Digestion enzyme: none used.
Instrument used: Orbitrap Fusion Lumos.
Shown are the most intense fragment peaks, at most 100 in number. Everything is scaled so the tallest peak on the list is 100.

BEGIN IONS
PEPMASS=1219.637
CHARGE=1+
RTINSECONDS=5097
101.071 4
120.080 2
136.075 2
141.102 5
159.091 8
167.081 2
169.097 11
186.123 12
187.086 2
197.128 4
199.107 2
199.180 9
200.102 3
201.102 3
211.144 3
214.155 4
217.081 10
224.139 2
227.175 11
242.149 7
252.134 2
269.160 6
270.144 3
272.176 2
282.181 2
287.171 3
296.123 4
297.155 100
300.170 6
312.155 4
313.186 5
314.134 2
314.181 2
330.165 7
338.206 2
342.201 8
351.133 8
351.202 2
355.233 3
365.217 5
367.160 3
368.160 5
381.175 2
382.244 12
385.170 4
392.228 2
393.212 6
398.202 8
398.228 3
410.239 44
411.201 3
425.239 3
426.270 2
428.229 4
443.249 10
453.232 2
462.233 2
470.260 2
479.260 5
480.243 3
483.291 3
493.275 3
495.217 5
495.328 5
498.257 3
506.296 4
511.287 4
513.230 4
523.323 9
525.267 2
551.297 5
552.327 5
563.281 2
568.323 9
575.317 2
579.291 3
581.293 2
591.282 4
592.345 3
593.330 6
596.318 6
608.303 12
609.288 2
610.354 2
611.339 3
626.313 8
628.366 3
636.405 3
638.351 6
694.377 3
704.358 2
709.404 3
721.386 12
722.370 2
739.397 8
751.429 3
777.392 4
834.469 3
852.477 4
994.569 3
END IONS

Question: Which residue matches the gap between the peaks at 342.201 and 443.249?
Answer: The gap comes to 101.048. The residue that fits is threonine (T), residue mass 101.048.

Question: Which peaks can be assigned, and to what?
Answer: 101.071 is imm Q, 136.075 is imm Y, 159.091 is imm W, 199.180 is a2, 227.175 is b2, 342.201 is b3, 368.160 is y2, 443.249 is b4, 593.330 is b6-H2O, 611.339 is b6, 721.386 is b7-H2O, 722.370 is b7-NH3, 739.397 is b7, 777.392 is y6, 834.469 is b8-H2O, 852.477 is b8

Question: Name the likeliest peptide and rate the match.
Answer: LLDTPAQLWY - very strong

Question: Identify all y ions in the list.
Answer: y2 and y6.

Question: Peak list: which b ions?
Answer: b2, b3, b4, b6, b7 and b8.